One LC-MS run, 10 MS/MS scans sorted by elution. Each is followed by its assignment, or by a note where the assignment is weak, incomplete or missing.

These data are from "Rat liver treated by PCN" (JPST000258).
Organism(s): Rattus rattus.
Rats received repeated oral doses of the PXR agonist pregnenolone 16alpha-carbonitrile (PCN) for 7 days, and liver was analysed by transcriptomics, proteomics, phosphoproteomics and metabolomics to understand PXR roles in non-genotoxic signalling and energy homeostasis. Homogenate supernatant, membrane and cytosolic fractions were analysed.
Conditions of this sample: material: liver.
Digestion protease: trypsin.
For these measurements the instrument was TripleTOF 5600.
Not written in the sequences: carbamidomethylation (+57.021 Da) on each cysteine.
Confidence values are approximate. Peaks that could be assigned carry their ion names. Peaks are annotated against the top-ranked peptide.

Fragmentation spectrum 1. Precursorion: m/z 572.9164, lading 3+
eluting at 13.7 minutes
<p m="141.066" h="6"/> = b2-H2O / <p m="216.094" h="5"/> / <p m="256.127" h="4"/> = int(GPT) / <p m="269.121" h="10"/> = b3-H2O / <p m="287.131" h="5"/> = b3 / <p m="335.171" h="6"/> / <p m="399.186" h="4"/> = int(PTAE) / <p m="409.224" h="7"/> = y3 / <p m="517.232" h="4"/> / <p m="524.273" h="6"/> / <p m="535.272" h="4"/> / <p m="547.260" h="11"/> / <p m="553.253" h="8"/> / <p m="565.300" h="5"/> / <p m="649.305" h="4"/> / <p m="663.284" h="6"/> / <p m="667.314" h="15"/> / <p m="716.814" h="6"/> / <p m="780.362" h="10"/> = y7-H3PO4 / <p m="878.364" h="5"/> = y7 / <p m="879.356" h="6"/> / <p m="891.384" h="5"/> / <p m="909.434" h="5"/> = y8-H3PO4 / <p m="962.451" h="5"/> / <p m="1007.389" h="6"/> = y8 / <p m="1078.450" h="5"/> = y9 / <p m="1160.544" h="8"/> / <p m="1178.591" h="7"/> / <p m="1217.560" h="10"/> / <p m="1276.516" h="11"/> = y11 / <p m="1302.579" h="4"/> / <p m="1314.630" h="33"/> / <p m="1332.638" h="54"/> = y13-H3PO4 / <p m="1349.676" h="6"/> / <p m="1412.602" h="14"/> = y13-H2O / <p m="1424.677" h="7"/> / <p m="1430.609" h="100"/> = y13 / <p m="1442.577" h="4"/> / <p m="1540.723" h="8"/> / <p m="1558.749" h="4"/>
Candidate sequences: {"ASQPGPTAESQSS[Phospho]PHR": "65%", "ASQPGPTAESQS[Phospho]SPHR": "15%", "ASQPGPTAES[Phospho]QSSPHR": "10%"}
These differ only in where the modification sits.
Observed mass: 1715.727 Da

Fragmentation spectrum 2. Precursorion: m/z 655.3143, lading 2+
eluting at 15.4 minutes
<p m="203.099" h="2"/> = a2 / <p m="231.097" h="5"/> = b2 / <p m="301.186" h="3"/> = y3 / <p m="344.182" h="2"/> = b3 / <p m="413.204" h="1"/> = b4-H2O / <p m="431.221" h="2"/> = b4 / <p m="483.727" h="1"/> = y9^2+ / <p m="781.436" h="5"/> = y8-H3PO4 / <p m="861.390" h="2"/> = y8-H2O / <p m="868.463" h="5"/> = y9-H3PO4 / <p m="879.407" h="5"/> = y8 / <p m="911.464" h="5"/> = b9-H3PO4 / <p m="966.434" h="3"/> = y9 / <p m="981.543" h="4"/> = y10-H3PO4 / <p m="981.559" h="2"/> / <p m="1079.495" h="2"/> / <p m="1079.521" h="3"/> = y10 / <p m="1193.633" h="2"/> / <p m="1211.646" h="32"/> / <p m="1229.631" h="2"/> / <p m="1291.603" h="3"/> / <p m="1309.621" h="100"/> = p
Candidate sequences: {"TELSPSRAS[Phospho]PGK": "75%", "TELSPS[Phospho]RASPGK": "15%"}
These differ only in where the modification sits.
Observed mass: 1308.614 Da

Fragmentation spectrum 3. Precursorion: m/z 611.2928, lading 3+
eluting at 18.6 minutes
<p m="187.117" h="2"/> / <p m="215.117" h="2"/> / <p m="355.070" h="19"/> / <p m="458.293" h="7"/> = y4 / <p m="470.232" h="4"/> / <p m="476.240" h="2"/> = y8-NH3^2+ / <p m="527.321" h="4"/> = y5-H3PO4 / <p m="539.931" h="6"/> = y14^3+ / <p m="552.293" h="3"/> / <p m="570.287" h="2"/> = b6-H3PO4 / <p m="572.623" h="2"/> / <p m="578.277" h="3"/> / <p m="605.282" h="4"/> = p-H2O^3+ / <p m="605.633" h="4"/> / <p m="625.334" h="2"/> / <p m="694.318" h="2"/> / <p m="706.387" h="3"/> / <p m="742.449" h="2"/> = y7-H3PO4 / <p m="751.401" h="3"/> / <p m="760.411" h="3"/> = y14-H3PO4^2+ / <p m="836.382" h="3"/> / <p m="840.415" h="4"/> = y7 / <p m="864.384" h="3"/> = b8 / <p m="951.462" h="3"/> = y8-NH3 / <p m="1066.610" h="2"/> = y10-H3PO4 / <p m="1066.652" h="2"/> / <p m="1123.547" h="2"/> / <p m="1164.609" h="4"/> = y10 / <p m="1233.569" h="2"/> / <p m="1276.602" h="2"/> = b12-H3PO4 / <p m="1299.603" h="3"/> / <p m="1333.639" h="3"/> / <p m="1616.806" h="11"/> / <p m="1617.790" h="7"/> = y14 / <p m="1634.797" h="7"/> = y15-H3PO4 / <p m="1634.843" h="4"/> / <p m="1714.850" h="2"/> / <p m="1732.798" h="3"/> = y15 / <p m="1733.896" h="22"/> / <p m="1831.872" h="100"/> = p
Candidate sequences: {"VDGKTS[Phospho]PVQSKS[Phospho]PTLK": "70%", "VDGKT[Phospho]SPVQSKS[Phospho]PTLK": "10%", "VDGKTS[Phospho]PVQS[Phospho]KSPTLK": "5%"}
These differ only in where the modification sits.
Observed mass: 1830.857 Da

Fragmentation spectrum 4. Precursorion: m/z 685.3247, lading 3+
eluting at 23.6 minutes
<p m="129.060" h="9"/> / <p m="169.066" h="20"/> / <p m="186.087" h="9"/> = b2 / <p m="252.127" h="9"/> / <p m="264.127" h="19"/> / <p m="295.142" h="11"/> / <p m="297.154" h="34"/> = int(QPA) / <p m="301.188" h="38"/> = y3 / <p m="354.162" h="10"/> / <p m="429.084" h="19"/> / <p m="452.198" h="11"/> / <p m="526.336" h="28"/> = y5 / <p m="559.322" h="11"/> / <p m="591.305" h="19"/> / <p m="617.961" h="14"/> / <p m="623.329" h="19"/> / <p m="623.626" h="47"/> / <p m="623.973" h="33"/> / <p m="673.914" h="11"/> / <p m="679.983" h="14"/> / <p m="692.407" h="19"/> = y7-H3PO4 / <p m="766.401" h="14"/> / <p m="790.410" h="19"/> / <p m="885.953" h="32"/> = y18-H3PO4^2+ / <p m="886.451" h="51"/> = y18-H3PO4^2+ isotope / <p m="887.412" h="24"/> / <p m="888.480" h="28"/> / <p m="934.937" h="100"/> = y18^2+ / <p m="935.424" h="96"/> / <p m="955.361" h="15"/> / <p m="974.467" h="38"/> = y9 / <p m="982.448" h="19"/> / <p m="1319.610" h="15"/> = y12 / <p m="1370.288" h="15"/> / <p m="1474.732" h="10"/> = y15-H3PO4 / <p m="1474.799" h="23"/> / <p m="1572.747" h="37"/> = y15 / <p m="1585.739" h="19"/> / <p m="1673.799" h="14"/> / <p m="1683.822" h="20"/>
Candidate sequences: {"GQPAQGPVSEESPPS[Phospho]PKPGK": "80%", "GQPAQGPVSEES[Phospho]PPSPKPGK": "10%"}
These differ only in where the modification sits.
Observed mass: 2052.952 Da

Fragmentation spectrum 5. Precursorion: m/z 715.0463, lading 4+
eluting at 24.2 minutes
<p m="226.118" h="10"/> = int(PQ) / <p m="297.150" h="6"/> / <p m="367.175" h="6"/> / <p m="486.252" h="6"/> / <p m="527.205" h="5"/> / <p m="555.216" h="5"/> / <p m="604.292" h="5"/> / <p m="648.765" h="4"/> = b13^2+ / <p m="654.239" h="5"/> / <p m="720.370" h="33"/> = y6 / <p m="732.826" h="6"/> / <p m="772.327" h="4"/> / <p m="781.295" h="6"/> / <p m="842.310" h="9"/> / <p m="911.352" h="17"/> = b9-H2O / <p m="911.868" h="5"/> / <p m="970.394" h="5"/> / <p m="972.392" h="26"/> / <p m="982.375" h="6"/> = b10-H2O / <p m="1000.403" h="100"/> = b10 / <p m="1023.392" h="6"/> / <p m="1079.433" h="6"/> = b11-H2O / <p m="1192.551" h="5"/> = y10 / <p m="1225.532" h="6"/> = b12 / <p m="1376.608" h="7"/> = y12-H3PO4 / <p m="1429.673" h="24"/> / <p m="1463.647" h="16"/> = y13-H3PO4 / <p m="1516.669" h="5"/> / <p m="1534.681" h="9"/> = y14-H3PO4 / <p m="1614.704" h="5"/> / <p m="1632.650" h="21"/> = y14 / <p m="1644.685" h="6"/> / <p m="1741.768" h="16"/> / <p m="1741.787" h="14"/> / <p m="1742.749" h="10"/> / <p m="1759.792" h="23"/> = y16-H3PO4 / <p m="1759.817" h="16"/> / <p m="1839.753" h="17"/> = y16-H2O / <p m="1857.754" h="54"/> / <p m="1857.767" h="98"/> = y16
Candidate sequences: {"[Gln->pyro-Glu]-QDASERGDSAPQASS[Phospho]DLEDDPHTHTK": "40%", "[Gln->pyro-Glu]-QDASERGDSAPQAS[Phospho]SDLEDDPHTHTK": "20%"}
These differ only in where the modification sits.
Observed mass: 2856.156 Da

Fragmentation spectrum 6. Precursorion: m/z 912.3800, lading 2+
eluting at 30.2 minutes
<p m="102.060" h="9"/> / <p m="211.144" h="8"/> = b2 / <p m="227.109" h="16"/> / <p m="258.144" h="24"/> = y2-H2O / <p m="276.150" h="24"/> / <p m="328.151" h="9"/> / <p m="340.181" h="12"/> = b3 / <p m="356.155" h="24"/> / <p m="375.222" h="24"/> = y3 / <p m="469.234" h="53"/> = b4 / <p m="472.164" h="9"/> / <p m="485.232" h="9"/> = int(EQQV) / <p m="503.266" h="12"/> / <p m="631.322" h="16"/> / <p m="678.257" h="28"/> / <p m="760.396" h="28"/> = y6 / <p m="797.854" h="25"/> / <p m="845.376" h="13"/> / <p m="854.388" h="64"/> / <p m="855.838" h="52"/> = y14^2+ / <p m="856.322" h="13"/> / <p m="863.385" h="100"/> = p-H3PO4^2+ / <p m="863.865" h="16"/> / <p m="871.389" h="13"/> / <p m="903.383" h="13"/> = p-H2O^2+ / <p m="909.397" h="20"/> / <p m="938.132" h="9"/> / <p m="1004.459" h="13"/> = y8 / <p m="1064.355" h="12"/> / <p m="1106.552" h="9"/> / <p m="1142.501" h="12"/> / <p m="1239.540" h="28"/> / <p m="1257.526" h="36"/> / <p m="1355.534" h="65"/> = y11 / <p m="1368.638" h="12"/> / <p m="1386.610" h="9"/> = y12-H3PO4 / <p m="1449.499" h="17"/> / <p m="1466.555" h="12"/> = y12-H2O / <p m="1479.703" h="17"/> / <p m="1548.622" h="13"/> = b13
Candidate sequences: {"LPEEPSS[Phospho]EDEQQVEK": "65%", "LPEEPS[Phospho]SEDEQQVEK": "35%"}
These differ only in where the modification sits.
Observed mass: 1822.745 Da

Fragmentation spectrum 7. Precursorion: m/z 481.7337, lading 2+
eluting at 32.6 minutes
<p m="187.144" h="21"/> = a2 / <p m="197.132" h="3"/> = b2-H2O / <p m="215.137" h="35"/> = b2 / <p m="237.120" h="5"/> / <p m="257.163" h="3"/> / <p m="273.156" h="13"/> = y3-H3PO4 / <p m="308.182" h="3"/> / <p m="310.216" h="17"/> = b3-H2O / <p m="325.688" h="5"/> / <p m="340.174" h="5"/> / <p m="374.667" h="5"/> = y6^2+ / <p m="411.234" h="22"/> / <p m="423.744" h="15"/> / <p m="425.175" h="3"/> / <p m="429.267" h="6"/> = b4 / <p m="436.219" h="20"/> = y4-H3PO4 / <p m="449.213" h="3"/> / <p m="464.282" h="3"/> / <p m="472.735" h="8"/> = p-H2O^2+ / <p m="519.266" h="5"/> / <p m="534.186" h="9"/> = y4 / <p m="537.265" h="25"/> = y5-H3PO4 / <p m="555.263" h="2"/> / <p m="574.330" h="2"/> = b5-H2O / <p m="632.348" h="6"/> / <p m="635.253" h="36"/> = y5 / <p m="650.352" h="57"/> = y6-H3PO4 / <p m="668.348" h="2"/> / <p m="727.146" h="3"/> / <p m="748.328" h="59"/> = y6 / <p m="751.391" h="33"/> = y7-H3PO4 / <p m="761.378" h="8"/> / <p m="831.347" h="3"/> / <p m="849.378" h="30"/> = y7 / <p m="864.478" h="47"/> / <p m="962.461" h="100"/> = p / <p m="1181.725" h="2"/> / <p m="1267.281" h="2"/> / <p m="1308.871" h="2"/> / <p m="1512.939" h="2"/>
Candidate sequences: {"LTITYGS[Phospho]K": "98%"}
Formula: C40H68N9O16P | Error: +0.7 ppm | Share of listed intensity explained: 76% | Observed mass: 961.453 Da | Residues the ladder does not order: Y5-K8

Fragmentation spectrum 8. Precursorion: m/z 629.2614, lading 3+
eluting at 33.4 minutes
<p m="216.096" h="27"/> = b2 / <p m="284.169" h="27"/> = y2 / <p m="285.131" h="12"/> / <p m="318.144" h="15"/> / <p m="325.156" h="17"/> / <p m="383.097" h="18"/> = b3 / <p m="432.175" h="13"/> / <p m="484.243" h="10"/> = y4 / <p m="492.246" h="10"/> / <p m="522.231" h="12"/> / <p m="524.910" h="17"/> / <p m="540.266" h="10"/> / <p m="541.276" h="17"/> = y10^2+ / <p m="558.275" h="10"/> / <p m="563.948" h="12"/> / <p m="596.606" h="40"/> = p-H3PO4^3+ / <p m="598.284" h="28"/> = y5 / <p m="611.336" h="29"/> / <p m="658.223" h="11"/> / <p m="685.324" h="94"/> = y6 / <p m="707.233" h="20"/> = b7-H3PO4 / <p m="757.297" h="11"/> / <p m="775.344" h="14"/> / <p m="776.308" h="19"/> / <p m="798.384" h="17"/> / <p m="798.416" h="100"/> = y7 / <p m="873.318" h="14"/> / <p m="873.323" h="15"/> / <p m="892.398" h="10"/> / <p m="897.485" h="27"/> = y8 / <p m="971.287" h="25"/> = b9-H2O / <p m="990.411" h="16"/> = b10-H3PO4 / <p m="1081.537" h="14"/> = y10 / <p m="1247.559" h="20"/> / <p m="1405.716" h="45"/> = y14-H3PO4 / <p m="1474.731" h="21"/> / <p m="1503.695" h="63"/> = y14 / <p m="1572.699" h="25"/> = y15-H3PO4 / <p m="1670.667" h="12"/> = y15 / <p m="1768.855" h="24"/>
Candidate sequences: {"TNS[Phospho]PSAS[Phospho]PSVLSNAEHK": "60%", "TNS[Phospho]PS[Phospho]ASPSVLSNAEHK": "30%", "TNSPS[Phospho]AS[Phospho]PSVLSNAEHK": "5%"}
These differ only in where the modification sits.
Observed mass: 1884.762 Da

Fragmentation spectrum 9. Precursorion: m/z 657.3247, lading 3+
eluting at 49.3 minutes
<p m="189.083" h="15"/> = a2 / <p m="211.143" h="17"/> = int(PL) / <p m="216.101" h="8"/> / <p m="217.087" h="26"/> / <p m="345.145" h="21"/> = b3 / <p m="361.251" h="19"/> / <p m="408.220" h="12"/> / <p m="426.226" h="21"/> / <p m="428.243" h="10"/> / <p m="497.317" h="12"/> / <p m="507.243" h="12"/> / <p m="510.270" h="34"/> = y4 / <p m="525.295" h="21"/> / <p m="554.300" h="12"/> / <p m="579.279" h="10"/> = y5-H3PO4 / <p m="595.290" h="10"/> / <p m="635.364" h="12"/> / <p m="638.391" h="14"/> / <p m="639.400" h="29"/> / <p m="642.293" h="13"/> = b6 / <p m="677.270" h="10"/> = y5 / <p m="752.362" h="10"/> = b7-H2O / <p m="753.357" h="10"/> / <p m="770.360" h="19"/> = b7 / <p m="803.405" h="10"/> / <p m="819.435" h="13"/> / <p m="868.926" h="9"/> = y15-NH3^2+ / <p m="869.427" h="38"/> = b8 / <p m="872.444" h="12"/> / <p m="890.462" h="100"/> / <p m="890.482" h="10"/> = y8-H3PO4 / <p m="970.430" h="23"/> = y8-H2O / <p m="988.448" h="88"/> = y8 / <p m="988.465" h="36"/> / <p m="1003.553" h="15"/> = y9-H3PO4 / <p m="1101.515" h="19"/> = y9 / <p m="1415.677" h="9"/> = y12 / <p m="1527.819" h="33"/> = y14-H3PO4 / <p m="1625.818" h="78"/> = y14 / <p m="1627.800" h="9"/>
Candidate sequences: {"SEQPLSQVLPTLS[Phospho]PEHK": "90%"}
Formula: C83H137N22O31P | Error: -1.8 ppm | Share of listed intensity explained: 53% | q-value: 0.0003 | Observed mass: 1968.952 Da | Residues the ladder does not order: S1-Q3, P4-L5, P10-L12, P14-K17

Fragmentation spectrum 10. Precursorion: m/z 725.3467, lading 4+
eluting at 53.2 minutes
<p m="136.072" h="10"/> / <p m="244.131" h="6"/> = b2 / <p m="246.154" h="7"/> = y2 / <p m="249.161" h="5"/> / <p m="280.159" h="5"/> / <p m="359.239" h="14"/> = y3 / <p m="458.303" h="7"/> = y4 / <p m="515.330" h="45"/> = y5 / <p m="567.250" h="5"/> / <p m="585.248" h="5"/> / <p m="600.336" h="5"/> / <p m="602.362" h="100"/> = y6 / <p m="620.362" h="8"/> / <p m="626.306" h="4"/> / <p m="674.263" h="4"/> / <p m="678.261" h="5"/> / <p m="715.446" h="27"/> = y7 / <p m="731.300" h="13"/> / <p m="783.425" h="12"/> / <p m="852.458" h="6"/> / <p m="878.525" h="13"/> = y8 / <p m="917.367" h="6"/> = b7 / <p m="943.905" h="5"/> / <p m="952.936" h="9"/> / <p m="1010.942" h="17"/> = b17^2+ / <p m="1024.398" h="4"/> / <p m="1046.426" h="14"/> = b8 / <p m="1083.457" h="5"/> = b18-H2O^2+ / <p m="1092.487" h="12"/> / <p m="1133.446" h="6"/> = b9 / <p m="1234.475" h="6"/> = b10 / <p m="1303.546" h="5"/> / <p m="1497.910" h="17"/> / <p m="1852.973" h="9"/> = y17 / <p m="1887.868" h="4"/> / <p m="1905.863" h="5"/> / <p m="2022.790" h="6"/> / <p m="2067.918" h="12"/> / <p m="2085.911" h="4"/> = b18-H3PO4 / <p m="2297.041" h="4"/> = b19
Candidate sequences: {"DKDDQEWESTS[Phospho]PPKPTVYISGVIAR": "90%"}
Formula: C124H193N32O46P | Error: +3.2 ppm | Share of listed intensity explained: 64% | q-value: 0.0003 | Observed mass: 2897.358 Da | Residues the ladder does not order: D1-K2, D3-W7, S11-V17, A24-R25